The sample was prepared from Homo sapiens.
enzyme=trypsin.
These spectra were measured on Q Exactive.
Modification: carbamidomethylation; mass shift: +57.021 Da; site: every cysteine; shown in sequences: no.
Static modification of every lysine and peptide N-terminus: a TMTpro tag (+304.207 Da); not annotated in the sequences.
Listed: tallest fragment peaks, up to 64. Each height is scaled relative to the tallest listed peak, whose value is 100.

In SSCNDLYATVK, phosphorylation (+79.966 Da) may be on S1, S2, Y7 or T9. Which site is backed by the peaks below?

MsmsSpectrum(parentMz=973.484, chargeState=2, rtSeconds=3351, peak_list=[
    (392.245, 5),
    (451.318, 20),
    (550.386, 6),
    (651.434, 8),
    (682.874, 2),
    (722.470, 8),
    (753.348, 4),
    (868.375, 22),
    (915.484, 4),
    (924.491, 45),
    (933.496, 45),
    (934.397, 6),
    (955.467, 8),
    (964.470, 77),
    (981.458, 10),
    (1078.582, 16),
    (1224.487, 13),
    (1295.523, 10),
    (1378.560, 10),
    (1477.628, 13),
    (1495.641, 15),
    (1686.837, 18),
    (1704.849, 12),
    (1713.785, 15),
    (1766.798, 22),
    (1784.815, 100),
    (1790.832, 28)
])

Modified at Y7: SSCNDLY(ph)ATVK. Fits Y7, not T9: y4 at 722.470, b7 at 1224.487 and b8 at 1295.523. The observation of b5 at 868.375, b6 at 981.458 and y6 at 1078.582 is consistent with Y7 and inconsistent with S2. The evidence from b5 at 868.375, b6 at 981.458 and y6 at 1078.582 fits Y7 and not S1.

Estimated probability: 99%
Peak annotations: b1 at 392.245, y1 at 451.318, y2 at 550.386, y3 at 651.434, y4 at 722.470, b4 at 753.348, b5 at 868.375, p-H3PO4²⁺ at 924.491, p-H2O²⁺ at 964.470, b6 at 981.458, y6 at 1078.582, b7 at 1224.487, b8 at 1295.523, b9-H2O at 1378.560, b10-H2O at 1477.628, b10 at 1495.641